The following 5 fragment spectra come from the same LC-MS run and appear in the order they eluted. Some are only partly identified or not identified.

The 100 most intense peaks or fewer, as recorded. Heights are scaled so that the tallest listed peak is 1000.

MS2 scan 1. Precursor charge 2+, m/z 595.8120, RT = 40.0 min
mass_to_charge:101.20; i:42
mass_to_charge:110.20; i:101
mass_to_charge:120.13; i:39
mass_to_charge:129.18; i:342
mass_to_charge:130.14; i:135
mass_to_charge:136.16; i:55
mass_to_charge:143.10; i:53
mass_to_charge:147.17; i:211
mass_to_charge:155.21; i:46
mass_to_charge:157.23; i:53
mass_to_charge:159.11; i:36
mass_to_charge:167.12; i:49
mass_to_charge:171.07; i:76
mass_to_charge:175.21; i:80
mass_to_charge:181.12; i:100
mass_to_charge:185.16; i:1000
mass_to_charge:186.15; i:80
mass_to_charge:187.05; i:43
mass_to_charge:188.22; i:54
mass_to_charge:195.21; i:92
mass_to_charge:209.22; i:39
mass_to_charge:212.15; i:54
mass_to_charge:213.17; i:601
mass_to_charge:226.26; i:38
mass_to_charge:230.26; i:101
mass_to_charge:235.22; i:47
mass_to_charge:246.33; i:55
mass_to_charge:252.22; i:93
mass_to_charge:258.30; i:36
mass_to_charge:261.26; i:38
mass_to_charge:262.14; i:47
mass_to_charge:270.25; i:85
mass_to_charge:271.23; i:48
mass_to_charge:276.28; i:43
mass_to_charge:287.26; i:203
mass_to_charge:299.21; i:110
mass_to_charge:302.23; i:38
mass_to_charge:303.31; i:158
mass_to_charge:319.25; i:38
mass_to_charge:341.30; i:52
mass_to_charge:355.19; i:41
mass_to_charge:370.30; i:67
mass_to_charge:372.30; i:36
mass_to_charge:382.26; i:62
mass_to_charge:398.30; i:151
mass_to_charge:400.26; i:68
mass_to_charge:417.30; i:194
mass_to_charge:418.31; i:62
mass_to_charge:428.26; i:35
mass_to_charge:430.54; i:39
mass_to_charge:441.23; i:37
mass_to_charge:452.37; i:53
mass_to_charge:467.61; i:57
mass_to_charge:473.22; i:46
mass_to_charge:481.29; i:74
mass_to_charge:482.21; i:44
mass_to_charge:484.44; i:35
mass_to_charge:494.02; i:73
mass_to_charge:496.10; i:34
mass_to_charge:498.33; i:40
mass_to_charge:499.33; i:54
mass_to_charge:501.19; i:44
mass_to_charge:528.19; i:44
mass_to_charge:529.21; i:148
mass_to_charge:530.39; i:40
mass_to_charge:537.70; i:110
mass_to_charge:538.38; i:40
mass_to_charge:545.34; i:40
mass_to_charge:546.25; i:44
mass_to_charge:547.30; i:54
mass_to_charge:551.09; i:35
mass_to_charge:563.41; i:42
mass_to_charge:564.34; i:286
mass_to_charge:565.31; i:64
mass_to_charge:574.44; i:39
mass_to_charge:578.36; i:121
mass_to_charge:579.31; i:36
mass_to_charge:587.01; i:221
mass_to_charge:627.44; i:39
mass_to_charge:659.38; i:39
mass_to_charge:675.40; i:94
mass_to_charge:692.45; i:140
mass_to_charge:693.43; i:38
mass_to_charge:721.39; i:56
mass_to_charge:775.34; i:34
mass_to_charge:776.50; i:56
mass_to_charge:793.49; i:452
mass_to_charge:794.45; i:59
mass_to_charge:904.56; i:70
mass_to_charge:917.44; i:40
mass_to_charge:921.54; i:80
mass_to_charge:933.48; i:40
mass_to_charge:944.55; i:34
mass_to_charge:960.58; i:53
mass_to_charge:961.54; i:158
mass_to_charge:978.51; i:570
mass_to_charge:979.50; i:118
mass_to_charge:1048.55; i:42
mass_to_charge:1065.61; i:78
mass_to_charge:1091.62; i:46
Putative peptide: (+26.02)-VSGQTQFNGVK
ID confidence: fair, 80%
Ion assignments: imm F 120.13; y1-H2O 129.18; y1 147.17; a2 185.16; b2-H2O 195.21; b2 213.17; y2 246.33; b3-H2O 252.22; b3 270.25; y3 303.31; a4 370.30; b4 398.30; y4-NH3 400.26; y4 417.30; y4 iso1 418.31; b5-H2O 481.29; b5 499.33; y5-NH3 547.30; y5 564.34; y5 iso1 565.31; precursor-H2O^2+ 587.01; b6 627.44; y6-NH3 675.40; y6 692.45; y6 iso1 693.43; y7 793.49; y7 iso1 794.45; y8 921.54; y9-H2O 960.58; y9-NH3 961.54; y9 978.51; y9 iso1 979.50; y10-NH3 1048.55; y10 1065.61

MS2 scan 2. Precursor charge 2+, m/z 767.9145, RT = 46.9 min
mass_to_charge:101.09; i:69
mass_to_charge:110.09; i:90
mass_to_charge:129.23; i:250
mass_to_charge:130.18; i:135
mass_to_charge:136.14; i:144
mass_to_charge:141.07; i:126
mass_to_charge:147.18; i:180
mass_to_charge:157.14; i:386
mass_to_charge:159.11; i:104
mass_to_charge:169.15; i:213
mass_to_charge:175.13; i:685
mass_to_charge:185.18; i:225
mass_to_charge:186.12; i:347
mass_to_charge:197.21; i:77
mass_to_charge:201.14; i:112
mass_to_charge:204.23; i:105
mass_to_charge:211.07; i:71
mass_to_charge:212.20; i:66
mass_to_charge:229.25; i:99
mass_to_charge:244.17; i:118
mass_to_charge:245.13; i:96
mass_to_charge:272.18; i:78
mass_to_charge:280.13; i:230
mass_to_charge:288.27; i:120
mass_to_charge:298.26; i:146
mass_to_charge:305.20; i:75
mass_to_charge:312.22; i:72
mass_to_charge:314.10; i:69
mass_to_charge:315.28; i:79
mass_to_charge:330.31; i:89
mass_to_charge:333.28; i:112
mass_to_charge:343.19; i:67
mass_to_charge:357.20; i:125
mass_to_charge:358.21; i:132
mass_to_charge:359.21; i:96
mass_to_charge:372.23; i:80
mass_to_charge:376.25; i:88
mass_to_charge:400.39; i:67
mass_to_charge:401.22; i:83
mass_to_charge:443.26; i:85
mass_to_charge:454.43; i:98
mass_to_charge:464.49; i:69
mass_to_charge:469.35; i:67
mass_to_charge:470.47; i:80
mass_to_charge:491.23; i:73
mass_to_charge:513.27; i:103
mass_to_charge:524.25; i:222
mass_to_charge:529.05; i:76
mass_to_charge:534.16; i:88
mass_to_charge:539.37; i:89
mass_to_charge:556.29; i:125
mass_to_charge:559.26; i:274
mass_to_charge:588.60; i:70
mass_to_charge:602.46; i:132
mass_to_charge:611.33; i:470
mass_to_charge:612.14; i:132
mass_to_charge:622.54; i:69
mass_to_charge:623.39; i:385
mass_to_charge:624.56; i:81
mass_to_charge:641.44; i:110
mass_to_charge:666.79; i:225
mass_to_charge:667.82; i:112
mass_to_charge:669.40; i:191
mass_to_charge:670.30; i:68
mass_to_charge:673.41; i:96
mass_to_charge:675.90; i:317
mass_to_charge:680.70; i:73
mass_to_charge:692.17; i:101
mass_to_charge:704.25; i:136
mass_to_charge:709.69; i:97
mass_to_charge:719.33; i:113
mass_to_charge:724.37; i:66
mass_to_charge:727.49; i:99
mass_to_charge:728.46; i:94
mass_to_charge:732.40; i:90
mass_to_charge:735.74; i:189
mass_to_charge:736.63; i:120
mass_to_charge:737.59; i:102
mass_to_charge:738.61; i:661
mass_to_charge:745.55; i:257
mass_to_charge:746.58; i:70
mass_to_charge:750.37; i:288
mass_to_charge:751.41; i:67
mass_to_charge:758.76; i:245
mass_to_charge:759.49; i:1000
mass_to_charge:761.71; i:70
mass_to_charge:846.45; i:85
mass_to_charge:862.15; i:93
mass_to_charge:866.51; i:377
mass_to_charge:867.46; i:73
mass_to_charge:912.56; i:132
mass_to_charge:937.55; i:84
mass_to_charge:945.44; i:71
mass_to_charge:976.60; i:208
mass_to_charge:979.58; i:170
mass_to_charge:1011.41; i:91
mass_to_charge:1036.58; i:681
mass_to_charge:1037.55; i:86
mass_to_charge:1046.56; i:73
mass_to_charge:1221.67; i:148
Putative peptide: ALEK(+57.02)GIKDVSFDR
ID confidence: fair, 75%
Ion assignments: a2 157.14; y1 175.13; b2 185.18; y2-H2O 272.18; b3 314.10; y4 524.25; b5-NH3 539.37; b5 556.29; y10^2+ 611.33; y5 623.39; y5 iso1 624.56; a6 641.44; b6 669.40; b6 iso1 670.30; y11^2+ 675.90; y12^2+ 732.40; y6 738.61; y7 866.51; y7 iso1 867.46; b8 912.56; y8 979.58; y9 1036.58; y9 iso1 1037.55; y10 1221.67

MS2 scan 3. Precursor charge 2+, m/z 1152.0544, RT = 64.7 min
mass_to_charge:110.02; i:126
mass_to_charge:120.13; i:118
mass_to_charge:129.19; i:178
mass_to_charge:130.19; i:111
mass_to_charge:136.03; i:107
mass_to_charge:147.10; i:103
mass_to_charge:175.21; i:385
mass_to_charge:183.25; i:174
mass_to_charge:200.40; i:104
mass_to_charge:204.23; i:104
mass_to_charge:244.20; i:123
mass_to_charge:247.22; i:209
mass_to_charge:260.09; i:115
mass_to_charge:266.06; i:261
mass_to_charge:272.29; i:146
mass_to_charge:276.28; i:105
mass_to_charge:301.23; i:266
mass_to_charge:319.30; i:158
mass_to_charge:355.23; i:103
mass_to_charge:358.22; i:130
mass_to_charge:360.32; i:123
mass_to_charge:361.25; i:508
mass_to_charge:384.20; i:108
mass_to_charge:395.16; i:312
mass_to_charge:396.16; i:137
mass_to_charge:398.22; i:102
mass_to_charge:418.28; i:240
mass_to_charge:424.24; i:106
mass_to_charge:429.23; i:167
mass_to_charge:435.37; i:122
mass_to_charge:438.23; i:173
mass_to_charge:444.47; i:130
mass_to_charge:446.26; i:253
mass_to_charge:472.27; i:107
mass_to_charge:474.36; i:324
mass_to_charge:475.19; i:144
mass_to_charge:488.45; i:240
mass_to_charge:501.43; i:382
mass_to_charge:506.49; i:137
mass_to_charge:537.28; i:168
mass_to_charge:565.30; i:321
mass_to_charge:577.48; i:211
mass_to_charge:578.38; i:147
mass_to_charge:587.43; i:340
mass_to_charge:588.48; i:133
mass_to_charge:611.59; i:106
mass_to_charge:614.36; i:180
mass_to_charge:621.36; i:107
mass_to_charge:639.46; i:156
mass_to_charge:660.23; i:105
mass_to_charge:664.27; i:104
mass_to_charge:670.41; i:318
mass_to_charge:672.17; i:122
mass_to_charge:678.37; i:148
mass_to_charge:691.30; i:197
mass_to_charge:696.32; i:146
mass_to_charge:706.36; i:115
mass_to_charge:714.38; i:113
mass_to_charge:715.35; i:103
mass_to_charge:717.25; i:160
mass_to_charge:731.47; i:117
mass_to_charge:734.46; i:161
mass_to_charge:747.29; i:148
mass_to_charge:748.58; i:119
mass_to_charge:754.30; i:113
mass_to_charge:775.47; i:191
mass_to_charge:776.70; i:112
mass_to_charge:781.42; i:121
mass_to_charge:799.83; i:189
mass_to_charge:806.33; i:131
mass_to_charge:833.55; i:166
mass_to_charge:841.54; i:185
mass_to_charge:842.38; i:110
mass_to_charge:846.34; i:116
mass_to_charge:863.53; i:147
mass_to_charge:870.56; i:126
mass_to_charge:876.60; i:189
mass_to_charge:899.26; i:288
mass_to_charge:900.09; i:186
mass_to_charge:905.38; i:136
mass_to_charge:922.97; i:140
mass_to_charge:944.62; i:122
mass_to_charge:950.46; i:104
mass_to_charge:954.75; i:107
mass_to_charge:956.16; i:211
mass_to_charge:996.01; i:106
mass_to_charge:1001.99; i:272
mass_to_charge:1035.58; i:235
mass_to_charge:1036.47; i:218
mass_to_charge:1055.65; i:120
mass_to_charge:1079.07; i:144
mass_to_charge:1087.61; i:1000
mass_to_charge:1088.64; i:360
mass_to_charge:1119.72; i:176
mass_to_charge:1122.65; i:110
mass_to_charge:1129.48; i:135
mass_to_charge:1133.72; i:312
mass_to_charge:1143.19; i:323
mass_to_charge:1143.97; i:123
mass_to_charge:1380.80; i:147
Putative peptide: HQGDVTHFLPDNVHQALMDK picked at isotope +1
ID confidence: good, 90%
Could also be: HQGDVTHFLPDN(+0.98)VHQALMDK, speculative, 5%
Ion assignments (top candidate): imm F 120.13; y1-H2O 129.19; y1 147.10; y2-H2O 244.20; b2 266.06; b4 438.23; y4 506.49; b5 537.28; y5 577.48; b6-NH3 621.36; b7 775.47; b8-NH3 905.38; b9 1035.58; y9 1055.65; y12 1380.80

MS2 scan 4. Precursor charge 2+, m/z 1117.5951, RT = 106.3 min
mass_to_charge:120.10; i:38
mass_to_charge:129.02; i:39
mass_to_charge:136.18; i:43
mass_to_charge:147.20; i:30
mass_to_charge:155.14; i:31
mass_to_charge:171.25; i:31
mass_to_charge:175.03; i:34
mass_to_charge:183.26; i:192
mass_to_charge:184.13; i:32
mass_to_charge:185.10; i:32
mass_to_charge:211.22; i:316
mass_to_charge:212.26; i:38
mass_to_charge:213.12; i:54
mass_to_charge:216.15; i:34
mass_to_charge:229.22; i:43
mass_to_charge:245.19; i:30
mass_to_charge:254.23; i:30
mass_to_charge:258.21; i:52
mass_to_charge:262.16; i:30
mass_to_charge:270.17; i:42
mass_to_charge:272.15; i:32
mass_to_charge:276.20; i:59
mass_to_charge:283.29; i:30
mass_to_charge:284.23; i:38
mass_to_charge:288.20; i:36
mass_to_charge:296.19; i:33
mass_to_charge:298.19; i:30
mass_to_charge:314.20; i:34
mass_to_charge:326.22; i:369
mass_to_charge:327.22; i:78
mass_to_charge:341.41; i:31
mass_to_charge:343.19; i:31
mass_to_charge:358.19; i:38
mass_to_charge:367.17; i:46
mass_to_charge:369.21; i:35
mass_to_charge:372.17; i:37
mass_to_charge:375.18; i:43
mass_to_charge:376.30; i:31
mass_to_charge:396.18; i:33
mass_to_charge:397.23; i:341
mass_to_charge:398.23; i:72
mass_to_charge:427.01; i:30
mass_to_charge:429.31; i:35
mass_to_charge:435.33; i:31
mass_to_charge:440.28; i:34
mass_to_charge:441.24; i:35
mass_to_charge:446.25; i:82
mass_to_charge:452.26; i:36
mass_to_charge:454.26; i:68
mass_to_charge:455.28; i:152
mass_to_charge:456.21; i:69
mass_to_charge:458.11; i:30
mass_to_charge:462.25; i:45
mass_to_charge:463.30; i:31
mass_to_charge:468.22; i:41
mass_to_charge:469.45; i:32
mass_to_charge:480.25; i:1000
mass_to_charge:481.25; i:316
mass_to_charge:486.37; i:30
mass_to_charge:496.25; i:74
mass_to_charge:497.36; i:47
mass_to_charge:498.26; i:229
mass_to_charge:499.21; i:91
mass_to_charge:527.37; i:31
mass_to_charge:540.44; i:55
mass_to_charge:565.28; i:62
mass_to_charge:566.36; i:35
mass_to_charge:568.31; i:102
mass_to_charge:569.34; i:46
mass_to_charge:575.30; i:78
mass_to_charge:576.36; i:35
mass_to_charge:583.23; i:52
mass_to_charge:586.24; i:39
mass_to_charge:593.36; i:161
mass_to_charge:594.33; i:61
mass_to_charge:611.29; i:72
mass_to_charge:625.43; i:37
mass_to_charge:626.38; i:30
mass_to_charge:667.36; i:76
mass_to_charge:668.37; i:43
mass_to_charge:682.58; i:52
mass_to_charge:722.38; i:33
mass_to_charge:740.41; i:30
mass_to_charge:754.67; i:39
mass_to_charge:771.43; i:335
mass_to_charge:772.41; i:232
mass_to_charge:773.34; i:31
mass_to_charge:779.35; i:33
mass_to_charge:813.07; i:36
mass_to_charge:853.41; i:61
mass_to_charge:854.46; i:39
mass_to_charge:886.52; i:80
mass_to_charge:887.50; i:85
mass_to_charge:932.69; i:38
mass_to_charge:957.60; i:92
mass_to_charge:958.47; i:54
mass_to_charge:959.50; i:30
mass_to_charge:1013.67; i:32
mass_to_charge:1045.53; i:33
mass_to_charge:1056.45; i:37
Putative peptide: (+26.02)-IADATLPLDELVADPVEAVEK
ID confidence: good, 90%
Ion assignments: y1 147.20; a2 183.26; b2 211.22; y2 276.20; a3 298.19; b3 326.22; y3-NH3 358.19; a4 369.21; y3 375.18; b4 397.23; b4 iso1 398.23; y4 446.25; b5-H2O 480.25; b5-H2O iso1 481.25; b5 498.26; b5 iso1 499.21; y5 575.30; y5 iso1 576.36; b6-H2O 593.36; b6-H2O iso1 594.33; b6 611.29; y7 771.43; y8 886.52; y9 957.60; y9 iso1 958.47

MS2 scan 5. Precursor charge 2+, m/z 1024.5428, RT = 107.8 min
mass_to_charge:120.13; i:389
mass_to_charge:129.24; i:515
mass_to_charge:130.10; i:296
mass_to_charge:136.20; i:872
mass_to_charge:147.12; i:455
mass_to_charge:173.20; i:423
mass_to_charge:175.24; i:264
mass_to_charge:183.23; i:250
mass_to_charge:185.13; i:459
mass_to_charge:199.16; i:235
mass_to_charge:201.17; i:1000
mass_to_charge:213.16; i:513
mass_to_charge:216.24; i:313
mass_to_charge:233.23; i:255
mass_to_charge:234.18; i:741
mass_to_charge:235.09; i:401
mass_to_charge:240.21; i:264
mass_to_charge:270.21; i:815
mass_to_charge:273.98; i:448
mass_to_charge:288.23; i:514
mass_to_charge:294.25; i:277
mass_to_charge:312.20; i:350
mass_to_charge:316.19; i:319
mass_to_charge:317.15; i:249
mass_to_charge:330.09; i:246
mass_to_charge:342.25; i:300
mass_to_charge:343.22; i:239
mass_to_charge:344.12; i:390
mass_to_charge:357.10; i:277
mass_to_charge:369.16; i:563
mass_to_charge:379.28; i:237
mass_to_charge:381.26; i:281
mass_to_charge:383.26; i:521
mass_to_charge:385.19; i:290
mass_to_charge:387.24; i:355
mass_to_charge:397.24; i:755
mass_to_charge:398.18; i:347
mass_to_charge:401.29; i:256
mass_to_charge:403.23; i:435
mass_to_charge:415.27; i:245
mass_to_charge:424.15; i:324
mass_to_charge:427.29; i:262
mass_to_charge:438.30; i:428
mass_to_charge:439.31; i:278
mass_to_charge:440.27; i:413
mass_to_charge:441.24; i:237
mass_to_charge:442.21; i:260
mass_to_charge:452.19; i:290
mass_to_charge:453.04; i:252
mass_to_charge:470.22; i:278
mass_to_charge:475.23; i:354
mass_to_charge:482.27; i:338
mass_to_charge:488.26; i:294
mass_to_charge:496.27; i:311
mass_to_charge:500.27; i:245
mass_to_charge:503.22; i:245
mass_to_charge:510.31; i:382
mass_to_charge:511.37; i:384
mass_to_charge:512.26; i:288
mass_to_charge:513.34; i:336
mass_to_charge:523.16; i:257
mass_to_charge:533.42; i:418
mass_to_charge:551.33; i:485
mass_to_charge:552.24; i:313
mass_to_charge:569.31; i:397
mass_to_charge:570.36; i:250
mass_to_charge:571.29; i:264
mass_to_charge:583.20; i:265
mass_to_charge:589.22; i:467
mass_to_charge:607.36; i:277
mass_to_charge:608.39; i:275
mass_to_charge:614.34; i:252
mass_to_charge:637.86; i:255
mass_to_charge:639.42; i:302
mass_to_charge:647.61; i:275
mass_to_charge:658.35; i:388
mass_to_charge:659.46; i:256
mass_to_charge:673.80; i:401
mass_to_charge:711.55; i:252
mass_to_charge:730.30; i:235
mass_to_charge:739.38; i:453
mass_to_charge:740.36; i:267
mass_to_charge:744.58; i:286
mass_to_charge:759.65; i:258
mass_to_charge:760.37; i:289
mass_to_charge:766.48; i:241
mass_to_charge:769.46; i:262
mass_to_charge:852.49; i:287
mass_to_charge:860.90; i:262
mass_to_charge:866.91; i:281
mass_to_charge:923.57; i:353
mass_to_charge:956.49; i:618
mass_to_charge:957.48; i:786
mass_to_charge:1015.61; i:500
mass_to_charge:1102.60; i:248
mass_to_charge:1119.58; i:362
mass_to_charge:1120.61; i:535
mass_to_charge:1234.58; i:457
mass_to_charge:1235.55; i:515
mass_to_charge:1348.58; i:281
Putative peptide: TVSLSVILDYPVTFSYSR picked at isotope +1
ID confidence: firm, 99%
Ion assignments: imm F 120.13; imm Y 136.20; a2 173.20; y1 175.24; b2-H2O 183.23; b2 201.17; b3-H2O 270.21; b3 288.23; b4-H2O 383.26; b4 401.29; b5-H2O 470.22; b5 488.26; b6-H2O 569.31; y6 760.37; y8 956.49; y9-NH3 1102.60; y9 1119.58; y10 1234.58

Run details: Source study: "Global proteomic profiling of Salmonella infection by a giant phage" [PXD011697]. organism=Salmonella phage SPN3US. Experimental condition: material: cells; medium: M9CA medium with glucose. Peptides were generated by digestion with trypsin. Source instrument: Orbitrap Fusion Lumos. Fragment masses are of low resolution, good to about 0.5 m/z.